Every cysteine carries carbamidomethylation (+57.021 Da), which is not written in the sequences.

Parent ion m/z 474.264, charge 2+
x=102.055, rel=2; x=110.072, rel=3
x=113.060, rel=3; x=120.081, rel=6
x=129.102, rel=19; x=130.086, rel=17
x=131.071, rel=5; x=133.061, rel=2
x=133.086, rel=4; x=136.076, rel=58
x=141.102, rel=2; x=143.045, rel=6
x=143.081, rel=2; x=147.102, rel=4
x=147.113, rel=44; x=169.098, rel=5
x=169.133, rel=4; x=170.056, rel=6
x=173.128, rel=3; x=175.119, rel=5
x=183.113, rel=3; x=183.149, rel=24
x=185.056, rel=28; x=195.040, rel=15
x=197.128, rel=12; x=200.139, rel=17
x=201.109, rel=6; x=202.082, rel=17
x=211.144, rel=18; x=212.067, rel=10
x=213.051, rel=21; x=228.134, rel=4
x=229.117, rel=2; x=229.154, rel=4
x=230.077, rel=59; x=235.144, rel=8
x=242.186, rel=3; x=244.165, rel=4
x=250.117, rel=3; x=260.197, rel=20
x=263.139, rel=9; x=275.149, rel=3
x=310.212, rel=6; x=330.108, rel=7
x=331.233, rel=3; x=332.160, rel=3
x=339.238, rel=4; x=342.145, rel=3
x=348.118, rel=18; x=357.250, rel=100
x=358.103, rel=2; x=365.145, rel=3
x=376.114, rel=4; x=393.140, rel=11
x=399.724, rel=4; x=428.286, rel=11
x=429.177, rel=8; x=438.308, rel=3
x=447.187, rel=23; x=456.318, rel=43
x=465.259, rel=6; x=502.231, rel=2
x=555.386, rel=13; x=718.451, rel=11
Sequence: DNYVVPLK, 0.99
Formula: C44H70N10O13
Calculated mass: 946.5124 Da
Share of listed intensity explained: 70%
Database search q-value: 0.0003
Annotated peaks: y1-H2O (129.102), y1-NH3 (130.086), imm Y (136.076), y1 (147.113), internal VP-CO (169.133), internal PL-CO (183.149), internal VP (197.128), a2 (202.082), internal PL (211.144), b2-H2O (212.067), b2-NH3 (213.051), b2 (230.077), internal YV-CO (235.144), y2-H2O (242.186), y2 (260.197), internal YV (263.139), internal VPL (310.212), y3-H2O (339.238), y3 (357.250), a3 (365.145), b3-NH3 (376.114), b3 (393.140), y4-H2O (438.308), y4 (456.318), precursor-H2O^2 (465.259), y5 (555.386), y6 (718.451)

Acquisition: The protease here was trypsin. Instrument and fragmentation method: Q Exactive HF, HCD.